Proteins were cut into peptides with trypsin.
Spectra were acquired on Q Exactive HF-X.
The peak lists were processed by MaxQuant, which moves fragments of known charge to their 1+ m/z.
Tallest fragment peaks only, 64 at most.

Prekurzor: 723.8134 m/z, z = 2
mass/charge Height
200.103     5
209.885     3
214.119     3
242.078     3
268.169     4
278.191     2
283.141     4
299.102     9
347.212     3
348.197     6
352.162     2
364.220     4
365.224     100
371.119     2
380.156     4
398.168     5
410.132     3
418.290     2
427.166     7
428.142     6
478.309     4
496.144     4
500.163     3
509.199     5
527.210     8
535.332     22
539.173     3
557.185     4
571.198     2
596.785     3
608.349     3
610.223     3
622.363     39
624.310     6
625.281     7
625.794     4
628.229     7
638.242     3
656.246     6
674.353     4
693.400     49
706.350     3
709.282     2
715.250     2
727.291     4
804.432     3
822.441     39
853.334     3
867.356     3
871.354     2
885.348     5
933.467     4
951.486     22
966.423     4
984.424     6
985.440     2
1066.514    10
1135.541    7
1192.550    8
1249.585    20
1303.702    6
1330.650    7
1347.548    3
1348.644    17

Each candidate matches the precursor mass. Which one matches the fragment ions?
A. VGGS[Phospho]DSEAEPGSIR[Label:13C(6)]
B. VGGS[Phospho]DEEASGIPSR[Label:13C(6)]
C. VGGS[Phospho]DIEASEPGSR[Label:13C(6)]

B, i.e. VGGS[Phospho]DEEASGIPSR[Label:13C(6)]. Tally of matched b and y ions: 6 for A, 12 for B and 6 for C.

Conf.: 0.99
Assignments:
  268.17 y2
  365.22 y3
  478.31 y4
  535.33 y5
  622.36 y6
  693.40 y7
  822.44 y8
  951.49 y9
  1066.51 y10
  1347.55 y13
  214.12 b3
  496.14 b5
  347.21 y3-H2O
  348.20 y3-NH3
  804.43 y8-H2O
  933.47 y9-H2O
  1135.54 y11-H3PO4
  1192.55 y12-H3PO4
  596.79 y12-H3PO4^2
  1249.59 y13-H3PO4
  283.14 b4-H3PO4
  398.17 b5-H3PO4
  527.21 b6-H3PO4
  656.25 b7-H3PO4
  727.29 b8-H3PO4
  984.42 b11-H3PO4